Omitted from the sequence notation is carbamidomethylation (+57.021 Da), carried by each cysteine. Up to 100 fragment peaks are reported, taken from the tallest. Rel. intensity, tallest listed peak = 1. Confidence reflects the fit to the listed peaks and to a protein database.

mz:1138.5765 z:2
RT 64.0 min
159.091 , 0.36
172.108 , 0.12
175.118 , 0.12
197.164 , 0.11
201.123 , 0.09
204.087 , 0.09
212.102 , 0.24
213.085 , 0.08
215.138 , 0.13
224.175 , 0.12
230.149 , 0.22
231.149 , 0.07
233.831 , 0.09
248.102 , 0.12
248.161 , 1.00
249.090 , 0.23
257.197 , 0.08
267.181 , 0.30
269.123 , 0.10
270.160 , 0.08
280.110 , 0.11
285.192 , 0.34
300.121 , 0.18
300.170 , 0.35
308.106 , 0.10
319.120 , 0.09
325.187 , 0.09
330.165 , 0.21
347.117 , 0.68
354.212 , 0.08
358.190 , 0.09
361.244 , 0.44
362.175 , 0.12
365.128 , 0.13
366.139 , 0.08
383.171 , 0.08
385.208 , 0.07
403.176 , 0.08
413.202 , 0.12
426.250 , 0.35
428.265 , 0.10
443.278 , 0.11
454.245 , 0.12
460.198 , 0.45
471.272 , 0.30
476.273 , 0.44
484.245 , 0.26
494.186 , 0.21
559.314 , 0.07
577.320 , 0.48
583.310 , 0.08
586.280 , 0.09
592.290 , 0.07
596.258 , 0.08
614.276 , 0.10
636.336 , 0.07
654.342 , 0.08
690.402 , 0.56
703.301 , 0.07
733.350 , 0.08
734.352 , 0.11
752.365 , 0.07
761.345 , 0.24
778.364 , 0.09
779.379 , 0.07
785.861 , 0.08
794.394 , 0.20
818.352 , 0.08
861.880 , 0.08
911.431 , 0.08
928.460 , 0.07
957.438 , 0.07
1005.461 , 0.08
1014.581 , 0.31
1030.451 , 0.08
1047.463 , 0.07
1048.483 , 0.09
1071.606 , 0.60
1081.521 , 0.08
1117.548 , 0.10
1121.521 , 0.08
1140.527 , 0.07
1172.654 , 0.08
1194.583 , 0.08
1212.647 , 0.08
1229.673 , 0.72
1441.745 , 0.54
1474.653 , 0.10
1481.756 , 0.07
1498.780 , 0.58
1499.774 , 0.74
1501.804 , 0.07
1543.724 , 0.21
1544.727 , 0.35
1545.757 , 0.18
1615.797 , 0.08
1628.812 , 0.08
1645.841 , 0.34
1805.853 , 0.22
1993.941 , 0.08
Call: (carb)-KIWCFGPDGTGPNILTDITK (firm, 99%)
Mods: carbamylation on the N-terminus
Molecular formula: C102H158N26O31S
Theoretical neutral mass: 2275.1307 Da
Precursor error: +3.4 ppm
Source protein: Elongation factor 2 (EEF2, P13639)
Protein positions: 648-667
Taxon: Homo sapiens
Measured neutral mass: 2275.138 Da
Peak identities: 248.161: y2; 361.244: y3; 476.273: y4; 577.320: y5; 690.402: y6; 1014.581: y9; 1071.606: y10; 1172.654: y11; 1229.673: y12; 1441.745: y14; 1498.780: y15; 1645.841: y16; 1805.853: y17; 172.108: b1; 285.192: b2; 471.272: b3; 778.364: b5; 1047.463: b8; 230.149: y2-H2O; 559.314: y5-H2O; 1212.647: y12-NH3; 1481.756: y15-NH3; 1628.812: y16-NH3; 267.181: b2-H2O; 454.245: b3-NH3; 614.276: b4-NH3; 761.345: b5-NH3; 1030.451: b8-NH3; 257.197: a2; 443.278: a3; 212.102: int PN; 213.085: int PD; 215.138: int LT; 269.123: int GPN; 280.110: int CF-CO; 300.170: int IW; 308.106: int CF; 319.120: int WC-CO; 325.187: int PNI; 330.165: int LTD; 347.117: int WC; 365.128: int CFG; 460.198: int IWC; 494.186: int WCF; 654.342: int PNILTD; 159.091: imm(W); 1499.774: y15 iso1

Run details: Origin (species): Homo sapiens. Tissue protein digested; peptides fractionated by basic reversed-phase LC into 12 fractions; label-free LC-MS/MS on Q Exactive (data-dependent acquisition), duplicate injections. Experimental condition: material: lung tissue; clinical group: lung squamous cell carcinoma tumor; method: label-free LC-MS/MS, Q Exactive, basic reversed-phase fractionation; fraction: bRPLC fraction 02. Protein digestion was performed with trypsin. Fragmentation was carried out by HCD.